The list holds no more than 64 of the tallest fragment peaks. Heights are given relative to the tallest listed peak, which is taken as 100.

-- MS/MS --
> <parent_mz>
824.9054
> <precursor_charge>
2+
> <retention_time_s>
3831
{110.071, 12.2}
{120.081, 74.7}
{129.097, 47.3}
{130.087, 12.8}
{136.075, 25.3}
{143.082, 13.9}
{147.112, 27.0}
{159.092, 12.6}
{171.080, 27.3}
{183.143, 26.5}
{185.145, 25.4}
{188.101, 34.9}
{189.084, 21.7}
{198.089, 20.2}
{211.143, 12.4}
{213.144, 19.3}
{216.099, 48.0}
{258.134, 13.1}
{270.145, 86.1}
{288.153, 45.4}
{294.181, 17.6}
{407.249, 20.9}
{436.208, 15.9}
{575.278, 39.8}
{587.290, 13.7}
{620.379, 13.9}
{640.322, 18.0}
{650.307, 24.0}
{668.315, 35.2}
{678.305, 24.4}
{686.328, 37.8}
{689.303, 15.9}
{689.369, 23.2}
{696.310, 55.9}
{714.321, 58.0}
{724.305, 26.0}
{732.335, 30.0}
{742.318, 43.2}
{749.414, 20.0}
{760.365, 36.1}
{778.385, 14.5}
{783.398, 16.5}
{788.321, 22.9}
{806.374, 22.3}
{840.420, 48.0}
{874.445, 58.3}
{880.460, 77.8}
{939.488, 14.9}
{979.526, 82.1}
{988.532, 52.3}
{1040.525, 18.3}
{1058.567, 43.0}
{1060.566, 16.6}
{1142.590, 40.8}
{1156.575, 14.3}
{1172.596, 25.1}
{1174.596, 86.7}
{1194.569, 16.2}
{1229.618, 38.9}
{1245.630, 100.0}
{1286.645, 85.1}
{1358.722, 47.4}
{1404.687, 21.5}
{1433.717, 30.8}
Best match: NTFGSYVMENVLFK
ID confidence: 0.99
Formula: C76H113N17O22S | Calculated monoisotopic mass: 1647.7967 Da | Explained intensity: 30% | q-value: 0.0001 | Observed mass: 1647.796 Da | Residues the ladder does not order: N1-T2, N10-L12
What each peak is: imm. F at 120.081; y1-NH3 at 130.087; imm. Y at 136.075; y1 at 147.112; a2 at 188.101; b2-H2O at 198.089; b2 at 216.099; y2 at 294.181; y5 at 620.379; y6 at 749.414; y7 at 880.460; y8 at 979.526; y9 at 1142.590; y10 at 1229.618; y11 at 1286.645; y12 at 1433.717

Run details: Cleavage enzyme: trypsin.